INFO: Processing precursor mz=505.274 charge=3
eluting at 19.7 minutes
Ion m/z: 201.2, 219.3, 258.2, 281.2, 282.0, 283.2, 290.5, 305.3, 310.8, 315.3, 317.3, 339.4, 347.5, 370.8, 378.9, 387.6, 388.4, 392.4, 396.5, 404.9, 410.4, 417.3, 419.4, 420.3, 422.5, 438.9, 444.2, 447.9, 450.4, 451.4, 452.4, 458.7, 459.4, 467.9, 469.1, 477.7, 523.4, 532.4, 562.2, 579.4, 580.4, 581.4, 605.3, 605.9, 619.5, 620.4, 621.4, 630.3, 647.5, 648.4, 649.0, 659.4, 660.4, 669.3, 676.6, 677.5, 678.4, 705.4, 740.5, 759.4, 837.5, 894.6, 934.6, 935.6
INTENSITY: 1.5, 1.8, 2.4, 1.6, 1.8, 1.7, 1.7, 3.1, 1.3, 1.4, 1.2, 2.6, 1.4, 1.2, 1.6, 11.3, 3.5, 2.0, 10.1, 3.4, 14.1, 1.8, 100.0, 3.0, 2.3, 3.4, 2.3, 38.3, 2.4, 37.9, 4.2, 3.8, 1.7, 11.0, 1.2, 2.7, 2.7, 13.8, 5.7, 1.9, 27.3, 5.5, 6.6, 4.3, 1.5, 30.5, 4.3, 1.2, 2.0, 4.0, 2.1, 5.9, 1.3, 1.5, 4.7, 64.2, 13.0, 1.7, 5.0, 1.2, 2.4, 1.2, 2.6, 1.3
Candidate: (itraq8)-SDLGPC(cam)EK(itraq8) (99%)
Mods: an iTRAQ 8-plex tag on the N-terminus, carbamidomethylation on C6 and an iTRAQ 8-plex tag on K8; Elemental formula: C50[13C]14H108N16[15N]2O21S; Calculated mass: 1512.8068 Da; Intensity explained: 80%; Bond coverage: 5 of 7; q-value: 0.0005; Observed mass: 1512.800 Da
Assignments: b4(2+) 339.4 | b5(2+) 387.6 | y4-H2O(2+) 410.4 | y4(2+) 419.4 | y5(2+) 447.9 | y1 451.4 | y1 isotope 452.4 | b6-H2O(2+) 458.7 | b6(2+) 467.9 | b7-H2O(2+) 523.4 | b7(2+) 532.4 | y2 580.4 | y2 isotope 581.4 | b3 620.4 | b3 isotope 621.4 | b4-H2O 659.4 | b4-H2O isotope 660.4 | b4 677.5 | b4 isotope 678.4 | y3 740.5 | y4 837.5 | y5 894.6 | b6 934.6 | b6 isotope 935.6

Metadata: Sample organism: Rattus rattus. Recorded for this sample: material: INS-1E insulinoma cells; strain: INS-1E. Cleavage enzyme: trypsin. How were the spectra acquired? On LTQ Orbitrap Velos, using CID. Fragment masses are of low resolution, good to about 0.5 m/z.